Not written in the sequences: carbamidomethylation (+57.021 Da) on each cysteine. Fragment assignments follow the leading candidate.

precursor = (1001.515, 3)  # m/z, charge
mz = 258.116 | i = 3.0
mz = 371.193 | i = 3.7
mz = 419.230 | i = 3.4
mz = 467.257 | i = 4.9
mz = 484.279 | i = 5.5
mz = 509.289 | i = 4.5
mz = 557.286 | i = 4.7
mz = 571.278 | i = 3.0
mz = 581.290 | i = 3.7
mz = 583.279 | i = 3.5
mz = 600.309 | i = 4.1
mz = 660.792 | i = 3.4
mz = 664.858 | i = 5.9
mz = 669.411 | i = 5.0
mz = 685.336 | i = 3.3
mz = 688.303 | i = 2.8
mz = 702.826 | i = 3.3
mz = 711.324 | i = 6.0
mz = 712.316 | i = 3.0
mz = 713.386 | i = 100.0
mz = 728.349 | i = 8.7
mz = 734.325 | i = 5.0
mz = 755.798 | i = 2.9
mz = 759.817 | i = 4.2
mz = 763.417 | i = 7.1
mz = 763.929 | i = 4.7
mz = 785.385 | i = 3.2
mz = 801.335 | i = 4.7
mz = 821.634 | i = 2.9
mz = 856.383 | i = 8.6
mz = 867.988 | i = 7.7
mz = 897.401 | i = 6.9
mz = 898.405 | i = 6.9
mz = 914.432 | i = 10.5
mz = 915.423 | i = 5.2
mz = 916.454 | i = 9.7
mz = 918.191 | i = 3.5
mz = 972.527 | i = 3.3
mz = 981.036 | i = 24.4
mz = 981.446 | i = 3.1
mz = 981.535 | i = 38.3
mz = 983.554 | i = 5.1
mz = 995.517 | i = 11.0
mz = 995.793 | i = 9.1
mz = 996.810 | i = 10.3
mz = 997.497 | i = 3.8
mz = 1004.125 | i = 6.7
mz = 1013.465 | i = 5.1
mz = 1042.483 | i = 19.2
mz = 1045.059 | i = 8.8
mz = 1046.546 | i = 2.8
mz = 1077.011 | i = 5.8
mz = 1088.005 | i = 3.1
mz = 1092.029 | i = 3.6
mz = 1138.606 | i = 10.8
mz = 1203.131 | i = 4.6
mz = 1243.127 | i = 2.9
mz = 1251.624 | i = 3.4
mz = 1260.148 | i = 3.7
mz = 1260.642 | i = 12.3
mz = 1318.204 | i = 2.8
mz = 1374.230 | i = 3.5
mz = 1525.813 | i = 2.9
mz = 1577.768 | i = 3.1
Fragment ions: y6 669.411, y9++ 509.289, y12++ 664.858, y13++ 713.386, y16++ 867.988, y18++ 981.036, y19++ 1045.059, y22++ 1260.148, b3 371.193, b4 484.279, b6 728.349, b7 914.432, b8 1042.483, b13 1577.768, b22++ 1251.624, y18-NH3++ 972.527, b4-NH3 467.257, b5-H2O 581.290, b6-NH3 711.324, b7-NH3 897.401, b22-NH3++ 1243.127, p-H2O+++ 995.517, b7-NH3 M+1 898.405, y18++ M+1 981.535
Top candidate: QELIDEWQPEPLVPPVDPNHPALNVR
Confidence: 0.90
Alternative assignments: none close
Modified residues: none
Elemental formula: C136H208N36O41
Explained intensity: 60%
Bond coverage: 11 of 25
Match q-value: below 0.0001
Source protein: Serine palmitoyltransferase 1 (XAT740_LOCUS38767, A0A815RZQ2)
Measured neutral mass: 3001.523 Da
Residues the ladder does not order: Q1-L3, D5-E6, P9-E10, P11-V13, P15-D17, P18-H20, P21-A22, L23-R26

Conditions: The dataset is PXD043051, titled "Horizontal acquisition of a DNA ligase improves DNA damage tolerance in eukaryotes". This sample is of Adineta vaga origin. The digest was prepared with trypsin. Data acquired on timsTOF Pro.